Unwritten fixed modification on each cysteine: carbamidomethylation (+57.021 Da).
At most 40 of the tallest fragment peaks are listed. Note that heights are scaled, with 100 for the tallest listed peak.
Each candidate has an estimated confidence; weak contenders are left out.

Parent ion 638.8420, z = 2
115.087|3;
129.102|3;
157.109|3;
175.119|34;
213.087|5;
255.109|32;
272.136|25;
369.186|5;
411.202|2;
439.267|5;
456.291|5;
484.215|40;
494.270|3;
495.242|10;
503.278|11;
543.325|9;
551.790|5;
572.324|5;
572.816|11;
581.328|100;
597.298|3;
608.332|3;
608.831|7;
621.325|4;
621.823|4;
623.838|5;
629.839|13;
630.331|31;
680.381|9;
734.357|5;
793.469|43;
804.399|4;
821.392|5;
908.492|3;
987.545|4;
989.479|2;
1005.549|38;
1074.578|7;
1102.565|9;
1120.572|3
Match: DRPDLHSPALR, firm, 99%
Calculated mass: 1275.6684 Da; Backbone bonds with an ion: 9 of 10; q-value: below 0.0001; Protein: Acyl-CoA dehydrogenase (FRAAL0378, Q0RTP4); Taxon: Frankia alni; Neutral mass: 1275.669 Da
Peak labels:
m/z 581.328: y10^2
m/z 793.469: y7
m/z 484.215: b4
m/z 1005.549: y9
m/z 175.119: y1
m/z 255.109: b2-NH3
m/z 630.331: p-NH3^2
m/z 272.136: b2
m/z 629.839: p-H2O^2
m/z 572.816: y10-NH3^2
m/z 503.278: y9^2
m/z 495.242: b9^2
m/z 543.325: y5
m/z 1102.565: b10
m/z 680.381: y6
m/z 456.291: y4
m/z 734.357: b6
m/z 439.267: y4-NH3
m/z 572.324: y10-H2O^2
m/z 213.087: internal-PD
m/z 369.186: b3
m/z 551.790: b10^2
m/z 821.392: b7
m/z 987.545: y9-H2O
m/z 597.298: b5
m/z 494.270: y9-H2O^2
m/z 908.492: y8
m/z 157.109: y1-H2O
m/z 989.479: b9
m/z 411.202: b7^2

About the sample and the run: The sample was taken from Frankia alni ACN14a. Peptides were produced with trypsin as the protease. Mass spectrometer used: Q Exactive.